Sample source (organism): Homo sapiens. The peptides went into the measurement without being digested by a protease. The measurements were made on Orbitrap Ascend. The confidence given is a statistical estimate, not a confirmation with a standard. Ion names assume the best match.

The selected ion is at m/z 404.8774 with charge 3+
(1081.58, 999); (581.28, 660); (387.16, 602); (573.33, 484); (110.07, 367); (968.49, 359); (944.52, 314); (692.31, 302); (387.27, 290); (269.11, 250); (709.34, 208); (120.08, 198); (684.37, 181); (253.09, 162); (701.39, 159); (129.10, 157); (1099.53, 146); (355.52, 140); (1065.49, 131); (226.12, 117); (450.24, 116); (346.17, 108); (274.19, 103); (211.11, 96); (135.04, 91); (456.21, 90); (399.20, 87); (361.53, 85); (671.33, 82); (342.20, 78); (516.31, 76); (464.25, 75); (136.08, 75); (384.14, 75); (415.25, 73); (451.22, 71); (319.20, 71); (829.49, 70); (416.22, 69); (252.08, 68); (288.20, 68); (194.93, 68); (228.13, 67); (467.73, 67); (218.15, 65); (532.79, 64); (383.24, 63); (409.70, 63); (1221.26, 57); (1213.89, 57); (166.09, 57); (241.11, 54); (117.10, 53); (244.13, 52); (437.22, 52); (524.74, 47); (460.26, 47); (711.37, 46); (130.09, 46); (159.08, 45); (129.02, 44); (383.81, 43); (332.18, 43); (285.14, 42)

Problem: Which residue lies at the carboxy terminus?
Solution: Leucine or isoleucine, written L/I.

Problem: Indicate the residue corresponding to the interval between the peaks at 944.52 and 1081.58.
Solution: A gap of 137.06 fits histidine (H), residue mass 137.06.

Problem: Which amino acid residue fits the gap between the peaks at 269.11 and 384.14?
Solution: The gap amounts to 115.03; the matching residue is aspartate (D) at residue mass 115.03.

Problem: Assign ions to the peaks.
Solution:
y(2): 288.20
y(3): 387.27
y(4): 516.31
y(5): 573.33
y(6): 701.39
y(7): 829.49
y(7)++: 415.25
y(8): 944.52
y(9): 1081.58
b(2): 269.11
b(3): 384.14
y(6)-NH3: 684.37
y(6)-H2O++: 342.20
y(8)-NH3++: 464.25
a(2): 241.11
p-NH3+++: 399.20
internal-DK: 244.13
internal-HD: 253.09
Imm-H: 110.07

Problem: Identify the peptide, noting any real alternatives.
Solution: MHDKQGEVRL
Confidence: 99%

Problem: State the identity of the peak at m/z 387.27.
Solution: Identity of m/z 387.27: y(3) - the last 3 residues (VRL), charge 1+.

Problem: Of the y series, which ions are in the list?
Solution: y2, y3, y4, y5, y6, y7, y8 and y9.

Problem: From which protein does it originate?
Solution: Cohesin subunit SA-2 (STAG2, Q8N3U4), residues 336 to 345.

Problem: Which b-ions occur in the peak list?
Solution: b2 and b3.